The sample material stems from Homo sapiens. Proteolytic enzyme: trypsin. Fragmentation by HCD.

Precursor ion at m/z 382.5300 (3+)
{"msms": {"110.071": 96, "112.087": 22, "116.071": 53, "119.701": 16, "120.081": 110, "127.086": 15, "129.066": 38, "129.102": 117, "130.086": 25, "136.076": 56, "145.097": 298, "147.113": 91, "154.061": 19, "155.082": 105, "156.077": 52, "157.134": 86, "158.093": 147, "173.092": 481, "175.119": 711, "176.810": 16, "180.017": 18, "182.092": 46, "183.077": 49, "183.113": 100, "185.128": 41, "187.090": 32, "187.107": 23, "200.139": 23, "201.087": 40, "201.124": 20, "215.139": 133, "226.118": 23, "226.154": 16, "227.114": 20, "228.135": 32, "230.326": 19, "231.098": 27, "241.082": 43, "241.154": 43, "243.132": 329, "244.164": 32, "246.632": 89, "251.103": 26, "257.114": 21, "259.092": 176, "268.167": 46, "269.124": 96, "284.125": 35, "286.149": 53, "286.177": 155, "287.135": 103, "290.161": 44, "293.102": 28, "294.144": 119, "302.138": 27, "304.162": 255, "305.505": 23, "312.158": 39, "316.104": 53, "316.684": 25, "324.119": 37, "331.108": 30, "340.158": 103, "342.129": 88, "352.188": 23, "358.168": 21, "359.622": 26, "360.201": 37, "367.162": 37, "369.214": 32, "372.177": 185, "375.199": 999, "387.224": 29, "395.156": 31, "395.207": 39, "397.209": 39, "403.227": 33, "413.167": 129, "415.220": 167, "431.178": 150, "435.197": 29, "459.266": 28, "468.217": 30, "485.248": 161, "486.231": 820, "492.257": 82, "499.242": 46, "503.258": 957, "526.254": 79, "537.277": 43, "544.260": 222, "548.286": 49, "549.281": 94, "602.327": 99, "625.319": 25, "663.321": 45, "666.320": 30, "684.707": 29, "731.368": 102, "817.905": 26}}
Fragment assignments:
  175.119 y1
  304.162 y2
  375.199 y3
  503.258 y4
  602.327 y5
  731.368 y6
  173.092 b2
  286.177 b3
  415.220 b4
  544.260 b5
  158.093 y1-NH3
  286.149 y2-H2O
  287.135 y2-NH3
  358.168 y3-NH3
  485.248 y4-H2O
  486.231 y4-NH3
  155.082 b2-H2O
  268.167 b3-H2O
  397.209 b4-H2O
  526.254 b5-H2O
  625.319 b6-H2O
  145.097 a2
  387.224 a4
  157.134 internal AI-CO
  183.077 internal AE-H2O
  185.128 internal AI
  200.139 internal VQ-CO
  201.087 internal AE
  228.135 internal VQ
  231.098 internal EE-CO
  241.082 internal EE-H2O
  259.092 internal EE
  372.177 internal IEE
  112.087 imm(R-NH3)
Leading candidate: TAIEEVQAER - 0.99
Mods: none; Formula: C47H80N14O19; Calculated mass: 1144.5724 Da; Precursor error: -3.7 ppm; Intensity explained: 66%; Cleavages seen: 8 of 9; Observed mass: 1144.568 Da; Order taken from the database: T1-A2